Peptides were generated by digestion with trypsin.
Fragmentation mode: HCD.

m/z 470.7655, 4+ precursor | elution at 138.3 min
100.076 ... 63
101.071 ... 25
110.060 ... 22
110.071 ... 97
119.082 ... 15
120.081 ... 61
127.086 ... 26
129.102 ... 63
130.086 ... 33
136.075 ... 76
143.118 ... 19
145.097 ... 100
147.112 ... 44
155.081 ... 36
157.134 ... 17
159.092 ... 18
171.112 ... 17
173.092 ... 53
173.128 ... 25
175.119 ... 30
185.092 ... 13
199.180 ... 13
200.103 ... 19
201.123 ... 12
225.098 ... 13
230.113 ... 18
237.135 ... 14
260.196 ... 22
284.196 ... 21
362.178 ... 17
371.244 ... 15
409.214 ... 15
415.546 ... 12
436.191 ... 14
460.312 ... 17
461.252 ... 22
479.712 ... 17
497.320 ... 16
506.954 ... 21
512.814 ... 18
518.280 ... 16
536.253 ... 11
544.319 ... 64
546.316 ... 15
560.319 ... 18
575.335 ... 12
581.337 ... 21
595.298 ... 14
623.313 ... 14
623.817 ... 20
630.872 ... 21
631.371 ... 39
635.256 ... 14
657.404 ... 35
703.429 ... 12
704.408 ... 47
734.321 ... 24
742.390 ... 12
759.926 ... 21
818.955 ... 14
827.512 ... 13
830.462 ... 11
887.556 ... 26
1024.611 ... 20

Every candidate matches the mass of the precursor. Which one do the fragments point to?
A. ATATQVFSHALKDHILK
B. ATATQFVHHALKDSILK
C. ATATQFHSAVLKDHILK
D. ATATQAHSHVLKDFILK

B, peptide ATATQFVHHALKDSILK.

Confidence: secure, 99%
Annotated peaks:
101.07,immonium Q
110.07,immonium H
120.08,immonium F
129.10,y1-18
130.09,y1-17
145.10,a2
147.11,y1
155.08,b2-18
173.09,b2
173.13,internal SI-28
201.12,internal SI
230.11,internal TQ
237.14,internal VH
260.20,y2
460.31,y4
512.81,y9^2
546.32,y14^3
575.34,y5
581.34,y10^2
630.87,y11^2
703.43,y6
704.41,y12^2
759.93,y13-17^2
818.96,y14^2
887.56,y8
1024.61,y9